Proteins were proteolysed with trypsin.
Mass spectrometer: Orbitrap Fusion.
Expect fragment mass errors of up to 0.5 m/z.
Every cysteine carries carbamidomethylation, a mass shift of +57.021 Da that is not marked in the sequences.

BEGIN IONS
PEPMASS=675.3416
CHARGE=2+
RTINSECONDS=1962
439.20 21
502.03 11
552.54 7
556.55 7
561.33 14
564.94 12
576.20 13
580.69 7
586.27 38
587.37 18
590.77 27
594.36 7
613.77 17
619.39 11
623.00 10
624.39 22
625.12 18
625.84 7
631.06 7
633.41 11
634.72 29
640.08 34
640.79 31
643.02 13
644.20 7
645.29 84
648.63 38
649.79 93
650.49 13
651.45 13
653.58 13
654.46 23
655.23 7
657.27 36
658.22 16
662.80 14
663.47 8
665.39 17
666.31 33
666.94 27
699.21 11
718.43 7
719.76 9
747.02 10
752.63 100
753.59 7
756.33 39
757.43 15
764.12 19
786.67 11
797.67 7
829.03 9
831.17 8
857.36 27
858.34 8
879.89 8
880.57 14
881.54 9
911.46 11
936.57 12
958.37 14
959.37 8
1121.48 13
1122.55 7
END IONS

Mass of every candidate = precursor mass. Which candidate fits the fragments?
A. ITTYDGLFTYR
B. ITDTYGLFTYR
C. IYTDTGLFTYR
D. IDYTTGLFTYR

Option D, IDYTTGLFTYR.

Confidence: 0.99
Assignments:
ion	m/z
y6	756.33
y4	586.27
prec-H2O++	666.31
y7	857.36
y3	439.20
y4 iso1	587.37
y6 iso1	757.43
y9++	561.33
y8	958.37
y9	1121.48
b5-H2O	576.20
b8	911.46
y5	699.21
y7 iso1	858.34
y8 iso1	959.37
y9 iso1	1122.55
b5	594.36